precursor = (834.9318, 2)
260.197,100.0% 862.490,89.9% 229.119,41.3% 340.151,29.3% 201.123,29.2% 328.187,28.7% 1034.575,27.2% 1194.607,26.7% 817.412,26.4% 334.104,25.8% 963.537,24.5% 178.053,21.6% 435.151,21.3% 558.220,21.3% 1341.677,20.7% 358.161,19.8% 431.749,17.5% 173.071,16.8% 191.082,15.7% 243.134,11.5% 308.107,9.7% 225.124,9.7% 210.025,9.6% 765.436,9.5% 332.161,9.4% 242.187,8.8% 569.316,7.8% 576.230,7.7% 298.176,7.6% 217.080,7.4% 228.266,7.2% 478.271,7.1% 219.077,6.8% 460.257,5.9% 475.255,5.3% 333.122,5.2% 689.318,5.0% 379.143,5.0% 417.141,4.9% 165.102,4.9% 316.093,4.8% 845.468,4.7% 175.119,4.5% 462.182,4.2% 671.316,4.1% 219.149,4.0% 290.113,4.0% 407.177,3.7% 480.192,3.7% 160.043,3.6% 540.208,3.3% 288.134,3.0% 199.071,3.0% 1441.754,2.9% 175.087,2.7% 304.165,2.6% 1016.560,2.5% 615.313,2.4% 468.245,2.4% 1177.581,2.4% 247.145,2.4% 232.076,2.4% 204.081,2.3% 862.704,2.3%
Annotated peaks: 175.119 y(1), 201.123 a(2), 204.081 int C(cam)A-CO, 219.149 int VF-CO, 229.119 b(2), 232.076 int C(cam)A, 247.145 int VF, 308.107 int FC(cam), 328.187 b(3), 333.122 int C(cam)AT, 379.143 int FC(cam)A, 407.177 int VFC(cam), 431.749 y(8)(2+), 475.255 b(4), 480.192 int FC(cam)AT, 569.316 y(5), 765.436 y(7), 845.468 y(8)-NH3, 862.490 y(8), 963.537 y(9), 1016.560 y(10)-H2O, 1034.575 y(10), 1177.581 y(11)-NH3, 1194.607 y(11), 1341.677 y(12)
Peptide matches:
#1 N(deam)IVFC(cam)ATPPVHGSLR	98%
Mods: deamidation on N1 and carbamidomethylation on C5 | Chemical formula: C74H117N21O21S | Theoretical neutral mass: 1667.8454 Da | Share of listed intensity explained: 45% | Backbone bonds with an ion: 9 of 14 | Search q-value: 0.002 | Source protein: Sorbitol dehydrogenase (DBV15_08354, A0A4S2K688) | Order not shown by the fragments: N1-I2, P9-V10, H11-L14

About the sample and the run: Organism(s): Temnothorax nylanderi. Cleaved with trypsin. The mass spectrometer used was Q Exactive HF, with HCD as the fragmentation method.